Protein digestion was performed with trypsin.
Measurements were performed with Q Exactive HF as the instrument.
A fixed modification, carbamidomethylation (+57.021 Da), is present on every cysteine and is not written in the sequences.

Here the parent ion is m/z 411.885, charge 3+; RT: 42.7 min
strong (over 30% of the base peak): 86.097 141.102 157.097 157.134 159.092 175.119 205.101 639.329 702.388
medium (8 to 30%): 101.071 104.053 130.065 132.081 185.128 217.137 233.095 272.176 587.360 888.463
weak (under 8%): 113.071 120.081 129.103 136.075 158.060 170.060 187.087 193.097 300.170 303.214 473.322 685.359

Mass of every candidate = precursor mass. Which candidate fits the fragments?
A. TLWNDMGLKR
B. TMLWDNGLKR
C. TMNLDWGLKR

Option: B; peptide: TMLWDNGLKR. b and y ions that find a matching peak: 3 for A, 7 for B and 4 for C.

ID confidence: firm, 99%
Fragment assignments: immonium L/I (86.097) | immonium M (104.053) | immonium W (159.092) | y(1) (175.119) | a(2) (205.101) | b(2) (233.095) | int. LW-CO (272.176) | int. LW (300.170) | y(2) (303.214) | y(4) (473.322) | y(5) (587.360) | y(6)-NH3 (685.359) | y(6) (702.388) | y(7) (888.463)